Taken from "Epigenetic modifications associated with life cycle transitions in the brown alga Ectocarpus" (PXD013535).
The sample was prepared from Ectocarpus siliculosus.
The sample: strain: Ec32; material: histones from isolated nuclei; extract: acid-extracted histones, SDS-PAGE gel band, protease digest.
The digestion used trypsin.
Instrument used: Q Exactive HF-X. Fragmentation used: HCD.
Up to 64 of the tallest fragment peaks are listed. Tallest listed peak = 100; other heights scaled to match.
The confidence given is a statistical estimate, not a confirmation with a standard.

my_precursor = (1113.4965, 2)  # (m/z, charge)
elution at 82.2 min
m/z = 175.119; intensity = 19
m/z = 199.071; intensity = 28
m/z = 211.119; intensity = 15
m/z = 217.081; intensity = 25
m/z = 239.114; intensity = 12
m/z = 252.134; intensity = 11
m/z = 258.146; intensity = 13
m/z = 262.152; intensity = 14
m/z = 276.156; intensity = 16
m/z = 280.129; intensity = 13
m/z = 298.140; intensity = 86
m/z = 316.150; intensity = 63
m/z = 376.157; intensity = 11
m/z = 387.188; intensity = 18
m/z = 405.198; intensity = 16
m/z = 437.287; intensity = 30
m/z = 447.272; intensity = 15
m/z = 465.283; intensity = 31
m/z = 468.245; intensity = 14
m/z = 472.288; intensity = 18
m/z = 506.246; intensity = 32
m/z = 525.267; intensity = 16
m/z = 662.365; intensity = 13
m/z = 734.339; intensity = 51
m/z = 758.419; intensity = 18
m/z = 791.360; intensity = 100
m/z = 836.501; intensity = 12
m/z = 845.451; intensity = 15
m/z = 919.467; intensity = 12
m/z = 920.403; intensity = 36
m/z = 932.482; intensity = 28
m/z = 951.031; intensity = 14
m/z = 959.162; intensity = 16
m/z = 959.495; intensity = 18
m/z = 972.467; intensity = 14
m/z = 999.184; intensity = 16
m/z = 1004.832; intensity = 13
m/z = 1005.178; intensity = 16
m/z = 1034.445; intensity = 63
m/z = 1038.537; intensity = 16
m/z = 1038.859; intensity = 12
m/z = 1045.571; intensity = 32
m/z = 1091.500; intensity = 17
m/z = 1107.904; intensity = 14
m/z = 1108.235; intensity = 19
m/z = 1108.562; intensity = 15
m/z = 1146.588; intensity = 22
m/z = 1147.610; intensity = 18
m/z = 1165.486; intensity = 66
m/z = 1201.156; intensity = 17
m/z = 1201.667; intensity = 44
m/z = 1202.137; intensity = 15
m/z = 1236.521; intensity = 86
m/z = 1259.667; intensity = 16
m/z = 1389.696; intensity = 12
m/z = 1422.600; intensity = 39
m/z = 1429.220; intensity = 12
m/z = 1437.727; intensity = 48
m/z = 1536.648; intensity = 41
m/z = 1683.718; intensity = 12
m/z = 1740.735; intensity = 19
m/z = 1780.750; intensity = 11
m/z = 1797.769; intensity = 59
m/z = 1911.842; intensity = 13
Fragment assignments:
199.071,b2-18
217.081,b2
258.146,y2-18
276.156,y2
298.140,b3-18
316.150,b3
387.188,y3-18
405.198,y3
468.245,b5-18
506.246,y4
525.267,b6-18
734.339,y6
791.360,y7
920.403,y8
1034.445,y9
1165.486,y10
1236.521,y11
1422.600,y12
1536.648,y13
1683.718,y14
1740.735,y15
1797.769,y16
Top hit: ESVIGGFNWAMNEGPMTEEK
Assignment confidence: 0.99
PTMs: none | Chemical formula: C96H144N24O33S2 | Precursor mass error: +0.7 ppm | Share of listed intensity explained: 55% | From protein: EF2, translation elongation factor 2 (EF2, D7FZQ6) | Protein's organism: Ectocarpus siliculosus | Measured neutral mass: 2224.978 Da | Stretches of unproven order: E1-S2, P15-M16, E19-K20